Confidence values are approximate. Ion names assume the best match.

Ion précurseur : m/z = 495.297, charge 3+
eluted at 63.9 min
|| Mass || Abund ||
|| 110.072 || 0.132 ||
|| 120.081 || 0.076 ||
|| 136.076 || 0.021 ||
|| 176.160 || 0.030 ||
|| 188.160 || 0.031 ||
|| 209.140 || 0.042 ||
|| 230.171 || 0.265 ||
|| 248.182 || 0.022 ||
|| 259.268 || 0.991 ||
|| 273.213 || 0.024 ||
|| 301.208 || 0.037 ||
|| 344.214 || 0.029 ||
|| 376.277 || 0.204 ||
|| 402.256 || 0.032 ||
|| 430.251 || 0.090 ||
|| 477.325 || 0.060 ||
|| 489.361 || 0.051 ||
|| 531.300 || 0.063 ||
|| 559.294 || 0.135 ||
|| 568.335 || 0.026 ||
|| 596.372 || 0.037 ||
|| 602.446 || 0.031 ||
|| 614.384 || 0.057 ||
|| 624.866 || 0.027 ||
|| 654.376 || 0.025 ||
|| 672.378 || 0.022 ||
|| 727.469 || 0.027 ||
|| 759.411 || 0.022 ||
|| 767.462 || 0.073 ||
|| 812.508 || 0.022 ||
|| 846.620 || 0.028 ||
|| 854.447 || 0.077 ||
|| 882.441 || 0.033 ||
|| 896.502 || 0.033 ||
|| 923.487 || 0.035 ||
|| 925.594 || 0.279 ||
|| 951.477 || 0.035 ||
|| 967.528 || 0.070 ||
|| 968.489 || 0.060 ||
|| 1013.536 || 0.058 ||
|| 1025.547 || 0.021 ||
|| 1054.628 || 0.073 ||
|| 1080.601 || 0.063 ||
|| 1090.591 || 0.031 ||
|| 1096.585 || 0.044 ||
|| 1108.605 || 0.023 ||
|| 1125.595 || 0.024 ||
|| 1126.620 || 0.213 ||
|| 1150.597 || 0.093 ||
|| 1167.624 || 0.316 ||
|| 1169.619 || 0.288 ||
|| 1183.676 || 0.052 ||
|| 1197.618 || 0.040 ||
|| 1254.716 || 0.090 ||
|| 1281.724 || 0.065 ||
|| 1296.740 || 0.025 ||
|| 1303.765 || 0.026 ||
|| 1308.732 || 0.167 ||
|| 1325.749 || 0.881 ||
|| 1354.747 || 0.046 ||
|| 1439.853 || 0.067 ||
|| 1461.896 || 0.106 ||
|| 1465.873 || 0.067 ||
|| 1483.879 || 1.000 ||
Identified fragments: no ion series assigned
Plausible peptides: no confident match

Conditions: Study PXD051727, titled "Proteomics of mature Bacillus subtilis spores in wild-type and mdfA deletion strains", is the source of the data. The sample is from Bacillus subtilis PY79. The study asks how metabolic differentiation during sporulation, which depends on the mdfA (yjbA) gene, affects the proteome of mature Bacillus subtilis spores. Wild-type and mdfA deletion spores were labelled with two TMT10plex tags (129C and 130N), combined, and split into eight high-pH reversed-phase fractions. Cleavage enzyme: trypsin. Instrument of acquisition: Orbitrap Fusion.